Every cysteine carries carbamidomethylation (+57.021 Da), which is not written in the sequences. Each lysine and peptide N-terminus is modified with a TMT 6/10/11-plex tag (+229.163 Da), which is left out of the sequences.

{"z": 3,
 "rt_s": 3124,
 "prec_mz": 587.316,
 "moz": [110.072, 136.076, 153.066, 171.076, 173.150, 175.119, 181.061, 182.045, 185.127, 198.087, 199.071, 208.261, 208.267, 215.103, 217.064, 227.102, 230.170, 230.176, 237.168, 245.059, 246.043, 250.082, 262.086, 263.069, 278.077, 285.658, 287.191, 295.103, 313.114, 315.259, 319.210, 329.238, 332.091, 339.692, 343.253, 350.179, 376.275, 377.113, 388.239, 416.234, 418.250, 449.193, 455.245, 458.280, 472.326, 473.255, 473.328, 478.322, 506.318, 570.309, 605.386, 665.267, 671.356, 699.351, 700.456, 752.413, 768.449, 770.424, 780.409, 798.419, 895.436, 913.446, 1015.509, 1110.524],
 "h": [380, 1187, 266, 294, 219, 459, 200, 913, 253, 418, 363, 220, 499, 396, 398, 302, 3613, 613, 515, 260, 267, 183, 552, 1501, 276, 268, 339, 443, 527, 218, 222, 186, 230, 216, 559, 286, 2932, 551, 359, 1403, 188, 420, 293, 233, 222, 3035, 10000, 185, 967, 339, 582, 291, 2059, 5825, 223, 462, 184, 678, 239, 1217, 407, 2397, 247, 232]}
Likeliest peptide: GEGPEVDM(+15.99)NLPK, probability 0.99
Mods: oxidation on M8; Calculated mass: 1758.9228 Da; Bond coverage: 10 of 11; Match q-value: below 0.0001; Protein: Neuroblast differentiation-associated protein AHNAK (AHNAK, Q09666); Residues: 1525-1536
Explained peaks:
| m/z | ion |
|---|---|
| 473.328 | y2+ |
| 699.351 | b5+ |
| 230.170 | tag ion |
| 473.255 | b3+ |
| 376.275 | y1+ |
| 913.446 | b7+ |
| 671.356 | a5+ |
| 263.069 | internal-DM(+15.99) |
| 416.234 | b2+ |
| 798.419 | b6+ |
| 770.424 | a6+ |
| 262.086 | internal-M(+15.99)N |
| 377.113 | internal-DM(+15.99)N |
| 237.168 | y2++ |
| 895.436 | b7-H2O+ |
| 215.103 | internal-VD |
| 388.239 | a2+ |
| 287.191 | b1+ |
| 570.309 | b4+ |
| 227.102 | internal-PE |
| 455.245 | b3-H2O+ |
| 780.409 | b6-H2O+ |
| 1110.524 | b9-CH4SO+ |
| 700.456 | y4+ |

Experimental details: The analysed material came from Homo sapiens. Sample details: run type: fraction series; material: cells; fraction: 3. The sample was digested using trypsin. Note that the data were acquired on Q Exactive HF with HCD fragmentation.